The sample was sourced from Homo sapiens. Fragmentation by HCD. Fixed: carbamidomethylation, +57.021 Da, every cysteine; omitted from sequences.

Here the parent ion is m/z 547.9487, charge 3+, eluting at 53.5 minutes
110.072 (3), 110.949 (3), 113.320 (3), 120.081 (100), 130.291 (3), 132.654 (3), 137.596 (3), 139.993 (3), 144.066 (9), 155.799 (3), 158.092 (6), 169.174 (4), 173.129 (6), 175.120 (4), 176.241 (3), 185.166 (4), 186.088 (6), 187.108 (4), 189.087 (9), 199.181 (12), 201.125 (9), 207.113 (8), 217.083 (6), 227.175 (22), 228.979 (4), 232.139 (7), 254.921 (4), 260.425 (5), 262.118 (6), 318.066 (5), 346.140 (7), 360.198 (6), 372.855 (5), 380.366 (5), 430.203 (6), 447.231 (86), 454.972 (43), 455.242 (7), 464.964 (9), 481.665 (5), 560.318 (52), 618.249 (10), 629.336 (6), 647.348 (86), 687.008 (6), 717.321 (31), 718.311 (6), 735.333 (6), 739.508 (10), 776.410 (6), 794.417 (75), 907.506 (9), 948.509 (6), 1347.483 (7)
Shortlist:
* DTFNASVIFSLSQGR: confident, 99%
Mods: none
Chemical formula: C72H112N20O24
Precursor mass error: +5.1 ppm
Cleavages seen: 9 of 14
Source protein: Ketohexokinase (KHK, P50053)
Protein positions: 258-272
Organism: Homo sapiens
Peak annotations:
- y1, 175.12
- y2, 232.14
- y3, 360.20
- y4, 447.23
- y5, 560.32
- y6, 647.35
- y7, 794.42
- y8, 907.51
- b2, 217.08
- b7, 735.33
- y1-NH3, 158.09
- y4-NH3, 430.20
- y6-H2O, 629.34
- y7-H2O, 776.41
- b3-H2O, 346.14
- b6-H2O, 618.25
- b7-H2O, 717.32
- b7-NH3, 718.31
- a2, 189.09
- int(SL-CO), 173.13
- int(NA), 186.09
- int(SV), 187.11
- int(SL), 201.13
- int(FN), 262.12
- immonium F, 120.08